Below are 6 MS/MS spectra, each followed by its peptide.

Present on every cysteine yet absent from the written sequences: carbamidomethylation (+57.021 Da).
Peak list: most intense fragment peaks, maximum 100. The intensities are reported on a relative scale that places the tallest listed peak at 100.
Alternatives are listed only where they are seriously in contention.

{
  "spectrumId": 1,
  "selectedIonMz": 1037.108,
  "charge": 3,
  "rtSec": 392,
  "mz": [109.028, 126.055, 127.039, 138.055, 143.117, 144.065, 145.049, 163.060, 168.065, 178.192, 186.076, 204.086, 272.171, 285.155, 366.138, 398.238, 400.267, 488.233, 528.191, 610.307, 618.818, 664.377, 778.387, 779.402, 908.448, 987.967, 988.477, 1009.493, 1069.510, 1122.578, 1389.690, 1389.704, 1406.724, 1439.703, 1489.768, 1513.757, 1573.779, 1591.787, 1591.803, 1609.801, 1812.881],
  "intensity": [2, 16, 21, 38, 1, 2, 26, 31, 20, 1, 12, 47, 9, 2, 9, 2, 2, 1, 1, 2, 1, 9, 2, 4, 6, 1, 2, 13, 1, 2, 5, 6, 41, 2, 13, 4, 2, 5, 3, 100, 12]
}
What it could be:
* GLN(HexNAc2Hex8)LTEDTYKPR, probability 90%
Residues whose order the peaks leave open: G1-L2, T8-Y9, P11-R12
Peaks accounted for: 138.055 is HexNAc fragment; 143.117 is a2; 144.065 is HexNAc fragment; 168.065 is HexNAc-2H2O; 186.076 is HexNAc-H2O; 204.086 is HexNAc; 272.171 is y2; 285.155 is b3; 366.138 is HexHexNAc; 398.238 is b4; 400.267 is y3; 528.191 is Hex2HexNAc; 610.307 is y10-NH3^2; 618.818 is y10^2; 664.377 is y5; 779.402 is y6; 908.448 is y7; 987.967 is Y3^2; 988.477 is Y3^2 13C; 1009.493 is y8; 1122.578 is y9; 1406.724 is Y0; 1609.801 is Y1; 1812.881 is Y2

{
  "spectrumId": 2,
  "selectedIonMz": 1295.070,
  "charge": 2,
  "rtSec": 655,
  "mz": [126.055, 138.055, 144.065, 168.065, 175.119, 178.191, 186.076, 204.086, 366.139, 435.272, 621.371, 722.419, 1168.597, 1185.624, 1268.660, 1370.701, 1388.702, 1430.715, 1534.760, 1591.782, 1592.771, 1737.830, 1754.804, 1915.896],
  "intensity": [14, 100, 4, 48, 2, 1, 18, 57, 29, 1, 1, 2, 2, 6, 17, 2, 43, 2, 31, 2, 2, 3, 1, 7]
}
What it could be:
* SYN(HexNAc3Hex4Fuc1)VTSVLFR, probability 90%
Residues whose order the peaks leave open: S1-V4, S6-V7, L8-F9
Peaks accounted for: 138.055 is HexNAc fragment; 144.065 is HexNAc fragment; 168.065 is HexNAc-2H2O; 175.119 is y1; 186.076 is HexNAc-H2O; 204.086 is HexNAc; 366.139 is HexHexNAc; 435.272 is y3; 621.371 is y5; 722.419 is y6; 1185.624 is Y0; 1388.702 is Y1; 1534.760 is Y1+Fuc; 1591.782 is Y2; 1737.830 is Y2+Fuc; 1915.896 is Y4

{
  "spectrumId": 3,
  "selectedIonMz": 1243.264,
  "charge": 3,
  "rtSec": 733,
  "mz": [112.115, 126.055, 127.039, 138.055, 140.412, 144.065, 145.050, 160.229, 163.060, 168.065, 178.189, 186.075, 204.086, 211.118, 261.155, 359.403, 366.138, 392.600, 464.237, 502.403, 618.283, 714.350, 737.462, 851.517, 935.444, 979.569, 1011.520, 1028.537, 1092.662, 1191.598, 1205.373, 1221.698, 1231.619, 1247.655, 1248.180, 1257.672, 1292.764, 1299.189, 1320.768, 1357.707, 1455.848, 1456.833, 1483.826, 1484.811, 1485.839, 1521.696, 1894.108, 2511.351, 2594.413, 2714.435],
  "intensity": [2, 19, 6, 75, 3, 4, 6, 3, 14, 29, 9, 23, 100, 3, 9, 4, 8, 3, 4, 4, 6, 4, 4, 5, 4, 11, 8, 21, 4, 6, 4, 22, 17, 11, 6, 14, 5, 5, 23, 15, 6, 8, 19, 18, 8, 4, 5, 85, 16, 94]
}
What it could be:
* ARPVITVNAGLEVYPSILNQDN(HexNAc2Hex5)K, probability 90%
Residues whose order the peaks leave open: A1-V7, A9-G10, P15-L18, N19-D21, N22-K23
Peaks accounted for: 138.055 is HexNAc fragment; 144.065 is HexNAc fragment; 168.065 is HexNAc-2H2O; 186.075 is HexNAc-H2O; 204.086 is HexNAc; 211.118 is b2-NH3; 261.155 is y2; 366.138 is HexHexNAc; 618.283 is y5; 714.350 is y6-NH3; 737.462 is b7; 851.517 is b8; 979.569 is b10; 1011.520 is y9-NH3; 1028.537 is y9; 1092.662 is b11; 1191.598 is y10; 1221.698 is b12; 1292.764 is a13; 1320.768 is b13; 1357.707 is Y1^2; 1483.826 is b14; 1894.108 is b18; 2511.351 is Y0; 2714.435 is Y1

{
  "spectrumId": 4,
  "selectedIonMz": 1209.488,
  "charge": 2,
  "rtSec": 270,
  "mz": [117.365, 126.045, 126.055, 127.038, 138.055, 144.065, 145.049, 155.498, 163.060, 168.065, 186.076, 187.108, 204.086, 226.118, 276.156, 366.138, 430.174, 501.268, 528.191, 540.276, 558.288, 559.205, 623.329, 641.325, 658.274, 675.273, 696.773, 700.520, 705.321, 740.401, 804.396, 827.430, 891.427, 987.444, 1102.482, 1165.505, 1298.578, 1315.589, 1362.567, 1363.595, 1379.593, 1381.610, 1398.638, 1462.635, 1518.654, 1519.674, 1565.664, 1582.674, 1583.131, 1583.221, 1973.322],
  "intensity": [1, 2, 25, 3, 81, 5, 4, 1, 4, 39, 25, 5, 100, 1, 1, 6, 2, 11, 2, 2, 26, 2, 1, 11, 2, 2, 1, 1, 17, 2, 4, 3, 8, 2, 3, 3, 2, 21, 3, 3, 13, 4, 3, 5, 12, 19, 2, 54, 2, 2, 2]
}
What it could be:
* DVNCSVM(ox)GPQEK carrying about 1038 Da of N-glycan of unsettled composition, probability 90%
Peaks accounted for: 138.055 is HexNAc fragment; 144.065 is HexNAc fragment; 168.065 is HexNAc-2H2O; 186.076 is HexNAc-H2O; 187.108 is a2; 204.086 is HexNAc; 226.118 is int(PQ); 276.156 is y2; 366.138 is HexHexNAc; 430.174 is int(M(ox)GPQ); 501.268 is y4; 528.191 is Hex2HexNAc; 540.276 is y5-H2O; 558.288 is y5; 641.325 is y6-CH4SO; 675.273 is b6; 705.321 is y6; 740.401 is y7-CH4SO; 804.396 is y7; 827.430 is y8-CH4SO; 891.427 is y8; 1165.505 is y10; 1379.593 is Y0; 1582.674 is Y1

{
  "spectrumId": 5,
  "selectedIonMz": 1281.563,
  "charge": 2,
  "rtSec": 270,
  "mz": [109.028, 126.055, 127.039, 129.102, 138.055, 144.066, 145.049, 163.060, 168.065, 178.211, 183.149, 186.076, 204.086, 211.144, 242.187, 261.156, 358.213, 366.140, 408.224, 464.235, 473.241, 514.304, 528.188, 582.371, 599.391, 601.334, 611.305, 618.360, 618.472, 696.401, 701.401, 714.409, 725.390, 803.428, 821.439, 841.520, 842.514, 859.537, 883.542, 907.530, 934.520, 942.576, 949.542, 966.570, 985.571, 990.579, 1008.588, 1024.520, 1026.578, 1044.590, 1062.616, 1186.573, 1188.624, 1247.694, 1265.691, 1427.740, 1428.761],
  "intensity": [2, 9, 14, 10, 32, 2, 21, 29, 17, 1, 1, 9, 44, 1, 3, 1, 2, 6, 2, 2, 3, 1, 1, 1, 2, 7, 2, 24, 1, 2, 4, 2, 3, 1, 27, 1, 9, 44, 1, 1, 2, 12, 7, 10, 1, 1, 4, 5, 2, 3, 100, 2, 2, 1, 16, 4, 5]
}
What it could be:
* LKPLFN(HexNAc2Hex8)K, probability 90%
Residues whose order the peaks leave open: L1-K2, P3-L4, N6-K7
Peaks accounted for: 129.102 is y1-H2O; 138.055 is HexNAc fragment; 144.066 is HexNAc fragment; 168.065 is HexNAc-2H2O; 183.149 is int(PL-CO); 186.076 is HexNAc-H2O; 204.086 is HexNAc; 211.144 is int(PL); 242.187 is b2; 261.156 is y2; 358.213 is int(PLF); 366.140 is HexHexNAc; 408.224 is y3; 528.188 is Hex2HexNAc; 582.371 is b5-NH3; 599.391 is b5; 601.334 is y5-NH3; 618.360 is y5; 696.401 is b6-NH3; 859.537 is Y0; 1062.616 is Y1; 1265.691 is Y2; 1427.740 is Y3

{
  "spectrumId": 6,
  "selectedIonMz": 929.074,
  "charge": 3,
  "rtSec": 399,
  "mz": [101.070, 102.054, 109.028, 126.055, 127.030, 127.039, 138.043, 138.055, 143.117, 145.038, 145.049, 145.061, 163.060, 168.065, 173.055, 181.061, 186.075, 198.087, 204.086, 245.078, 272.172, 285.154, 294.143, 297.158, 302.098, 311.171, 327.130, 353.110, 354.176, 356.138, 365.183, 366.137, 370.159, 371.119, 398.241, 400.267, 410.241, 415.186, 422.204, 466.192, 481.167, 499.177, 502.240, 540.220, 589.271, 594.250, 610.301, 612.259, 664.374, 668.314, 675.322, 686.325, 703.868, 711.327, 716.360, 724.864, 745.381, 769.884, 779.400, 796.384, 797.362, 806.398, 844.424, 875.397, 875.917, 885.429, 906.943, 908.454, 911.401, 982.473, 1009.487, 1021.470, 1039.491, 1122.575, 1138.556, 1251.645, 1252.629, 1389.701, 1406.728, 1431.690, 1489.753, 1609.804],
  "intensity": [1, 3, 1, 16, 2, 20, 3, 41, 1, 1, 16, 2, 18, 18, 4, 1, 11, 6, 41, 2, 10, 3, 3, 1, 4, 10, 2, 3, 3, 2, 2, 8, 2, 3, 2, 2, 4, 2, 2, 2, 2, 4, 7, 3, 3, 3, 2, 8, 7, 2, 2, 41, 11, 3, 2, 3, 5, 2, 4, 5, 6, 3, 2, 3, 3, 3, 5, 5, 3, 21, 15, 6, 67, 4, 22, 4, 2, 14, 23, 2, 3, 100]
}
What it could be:
* GLN(HexNAc2Hex6)LTEDTYKPR, probability 90%
Residues whose order the peaks leave open: G1-N3, T8-Y9, P11-R12
Peaks accounted for: 102.054 is imm. E; 138.055 is HexNAc fragment; 143.117 is a2; 168.065 is HexNAc-2H2O; 186.075 is HexNAc-H2O; 204.086 is HexNAc; 245.078 is int(ED); 272.172 is y2; 285.154 is b3; 366.137 is HexHexNAc; 398.241 is b4; 400.267 is y3; 610.301 is y10-NH3^2; 664.374 is y5; 703.868 is Y0^2; 779.400 is y6; 906.943 is Y2^2; 908.454 is y7; 1009.487 is y8; 1122.575 is y9; 1406.728 is Y0; 1609.804 is Y1

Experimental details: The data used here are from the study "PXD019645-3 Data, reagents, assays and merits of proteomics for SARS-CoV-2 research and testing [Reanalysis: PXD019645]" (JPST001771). The study provides deep proteomes of cell line models used in SARS-CoV-2 research (Calu-3, Caco-2, ACE2-transfected A549, Vero E6) and follows proteome changes upon SARS-CoV-2 infection of Vero E6 cells. It also builds spectral libraries for DIA and PRM assays of viral proteins. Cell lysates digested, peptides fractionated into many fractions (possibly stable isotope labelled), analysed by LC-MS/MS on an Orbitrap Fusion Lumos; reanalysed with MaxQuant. Peptides were generated by digestion with trypsin. Source instrument: Orbitrap Fusion Lumos.